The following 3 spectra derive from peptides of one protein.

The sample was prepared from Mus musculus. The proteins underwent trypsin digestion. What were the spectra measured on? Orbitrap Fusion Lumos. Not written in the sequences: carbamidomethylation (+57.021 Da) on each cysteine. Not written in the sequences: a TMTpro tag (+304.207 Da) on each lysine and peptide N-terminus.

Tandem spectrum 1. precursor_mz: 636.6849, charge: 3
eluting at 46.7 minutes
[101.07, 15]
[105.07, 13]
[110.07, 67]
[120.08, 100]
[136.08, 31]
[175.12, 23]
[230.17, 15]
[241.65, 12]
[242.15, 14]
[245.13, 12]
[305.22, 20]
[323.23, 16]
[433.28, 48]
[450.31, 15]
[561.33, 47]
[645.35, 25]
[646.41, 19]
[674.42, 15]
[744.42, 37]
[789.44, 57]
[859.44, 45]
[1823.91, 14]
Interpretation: QQIDFLDVYHGLR
Probability correct: 0.99
Other contenders: none found
Ion assignments:
101.07: immonium Q
110.07: immonium H
120.08: immonium F
136.08: immonium Y
175.12: y1
241.65: y4²⁺
305.22: whole tag
433.28: b1
561.33: b2
645.35: y5
674.42: b3
744.42: y6
789.44: b4
859.44: y7

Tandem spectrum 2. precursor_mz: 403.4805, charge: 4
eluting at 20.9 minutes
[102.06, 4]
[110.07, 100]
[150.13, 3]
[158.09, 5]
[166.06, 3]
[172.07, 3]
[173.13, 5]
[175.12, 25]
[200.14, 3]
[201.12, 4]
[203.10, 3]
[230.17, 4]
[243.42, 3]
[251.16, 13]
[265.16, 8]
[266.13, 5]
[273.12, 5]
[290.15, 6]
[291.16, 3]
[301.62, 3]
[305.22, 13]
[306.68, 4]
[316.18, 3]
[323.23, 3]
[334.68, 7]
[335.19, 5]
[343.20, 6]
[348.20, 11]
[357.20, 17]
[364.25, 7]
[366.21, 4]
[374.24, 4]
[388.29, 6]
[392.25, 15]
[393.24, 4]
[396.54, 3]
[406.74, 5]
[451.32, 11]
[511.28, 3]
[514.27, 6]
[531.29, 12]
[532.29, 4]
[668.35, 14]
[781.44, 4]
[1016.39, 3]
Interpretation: SHTTVIHQLDR
Probability correct: 0.99
Other contenders: none found
Ion assignments:
110.07: immonium H
158.09: y1-NH3
173.13: int. TV-CO
175.12: y1
201.12: int. TV
203.10: int. TT
265.16: b2²⁺
266.13: int. HQ
273.12: y2-NH3
290.15: y2
305.22: whole tag
306.68: b3-H2O²⁺
334.68: y5²⁺
357.20: b4-H2O²⁺
364.25: a1
366.21: b4²⁺
392.25: b1
406.74: b5-H2O²⁺
514.27: y4-NH3
531.29: y4
668.35: y5
781.44: y6

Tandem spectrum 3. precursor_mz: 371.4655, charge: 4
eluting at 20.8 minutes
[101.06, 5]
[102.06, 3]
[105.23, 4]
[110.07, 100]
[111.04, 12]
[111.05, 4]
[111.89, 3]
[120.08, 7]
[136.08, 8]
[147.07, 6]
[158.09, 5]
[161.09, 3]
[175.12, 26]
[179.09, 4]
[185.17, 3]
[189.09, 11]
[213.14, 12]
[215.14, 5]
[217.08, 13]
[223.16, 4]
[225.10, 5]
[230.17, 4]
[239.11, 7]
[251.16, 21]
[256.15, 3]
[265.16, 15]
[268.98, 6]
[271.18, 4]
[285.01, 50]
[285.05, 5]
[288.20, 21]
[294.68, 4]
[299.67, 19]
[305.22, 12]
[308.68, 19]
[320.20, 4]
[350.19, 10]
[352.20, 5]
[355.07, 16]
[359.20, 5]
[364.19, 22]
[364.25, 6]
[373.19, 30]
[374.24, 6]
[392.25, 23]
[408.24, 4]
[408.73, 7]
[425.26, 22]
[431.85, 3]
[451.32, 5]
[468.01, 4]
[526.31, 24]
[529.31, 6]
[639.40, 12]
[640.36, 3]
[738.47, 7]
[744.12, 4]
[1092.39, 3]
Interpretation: SHSEVITHLR
Probability correct: 0.99
Other contenders: none found
Ion assignments:
102.06: immonium E
110.07: immonium H
158.09: y1-NH3
175.12: y1
189.09: int. SE-CO
213.14: y3²⁺
215.14: int. IT
217.08: int. SE
239.11: int. TH
256.15: b2-H2O²⁺
265.16: b2²⁺
271.18: y2-NH3
288.20: y2
299.67: b3-H2O²⁺
305.22: whole tag
308.68: b3²⁺
320.20: y5²⁺
352.20: int. ITH
364.19: b4-H2O²⁺
364.25: a1
373.19: b4²⁺
392.25: b1
408.24: y3-NH3
425.26: y3
526.31: y4
529.31: b2
639.40: y5
738.47: y6

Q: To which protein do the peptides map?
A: LETM1 domain-containing protein 1 (Letmd1, Q924L1).

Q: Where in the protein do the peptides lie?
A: QQIDFLDVYHGLR (175-187), SHSEVITHLR (190-199), SHTTVIHQLDR (278-288).

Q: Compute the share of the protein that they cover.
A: They cover 9% of the protein, 34 of its 360 residues.